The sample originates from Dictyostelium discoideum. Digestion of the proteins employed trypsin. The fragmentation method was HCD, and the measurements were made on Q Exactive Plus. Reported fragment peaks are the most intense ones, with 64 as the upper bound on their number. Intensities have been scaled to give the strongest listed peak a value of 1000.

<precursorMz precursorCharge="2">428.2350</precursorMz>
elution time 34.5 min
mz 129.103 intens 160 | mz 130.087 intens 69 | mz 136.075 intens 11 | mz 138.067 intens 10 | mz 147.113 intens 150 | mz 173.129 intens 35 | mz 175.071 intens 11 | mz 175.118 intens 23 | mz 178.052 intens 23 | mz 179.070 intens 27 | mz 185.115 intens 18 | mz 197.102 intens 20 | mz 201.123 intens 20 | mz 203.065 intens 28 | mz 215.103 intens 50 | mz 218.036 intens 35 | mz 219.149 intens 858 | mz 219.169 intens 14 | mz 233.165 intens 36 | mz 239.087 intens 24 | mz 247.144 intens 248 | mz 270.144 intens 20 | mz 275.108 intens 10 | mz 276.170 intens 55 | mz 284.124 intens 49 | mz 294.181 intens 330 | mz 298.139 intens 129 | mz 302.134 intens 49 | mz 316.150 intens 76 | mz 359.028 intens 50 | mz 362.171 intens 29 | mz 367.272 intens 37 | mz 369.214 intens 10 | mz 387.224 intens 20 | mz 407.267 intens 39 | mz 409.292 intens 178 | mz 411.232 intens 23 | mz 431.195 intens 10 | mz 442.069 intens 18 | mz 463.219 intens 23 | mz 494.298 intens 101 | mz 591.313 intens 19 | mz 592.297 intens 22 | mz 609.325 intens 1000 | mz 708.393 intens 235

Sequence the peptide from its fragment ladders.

With m/z 428.2350 and charge 2+, the precursor has a neutral mass of 854.455 Da.

Stepping through the y ions from the C-terminus, beginning from water plus a proton (19.018):
y1 147.113: +128.095 = K
y2 294.181: +147.068 = F
y3 407.267: +113.086 = L/I
y4 494.298: +87.031 = S
y5 609.325: +115.027 = D
y6 708.393: +99.068 = V
Difference between MH+ and the last y ion: 147.07 = F

b ladder as read from the N-terminus, with a proton (1.007) as the base:
b2 247.144: +246.137 = a gap (could be F + V, in either order)
b3 362.171: +115.027 = D

We match the spectrum to FVDSIFK, calculated mass 854.454 Da. The mass differences alone cannot distinguish L from I.

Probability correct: 99%
Annotated peaks: 147.11 [y1], 294.18 [y2], 407.27 [y3], 494.30 [y4], 609.33 [y5], 708.39 [y6], 247.14 [b2], 362.17 [b3], 129.10 [y1-H2O], 130.09 [y1-NH3], 276.17 [y2-H2O], 591.31 [y5-H2O], 592.30 [y5-NH3], 431.20 [b4-H2O], 219.15 [a2], 173.13 [SI-CO internal], 175.07 [DS-CO internal], 201.12 [SI internal], 203.07 [DS internal], 215.10 [VD internal], 284.12 [VDS-H2O internal], 298.14 [DSI-H2O internal], 302.13 [VDS internal], 316.15 [DSI internal], 463.22 [DSIF internal]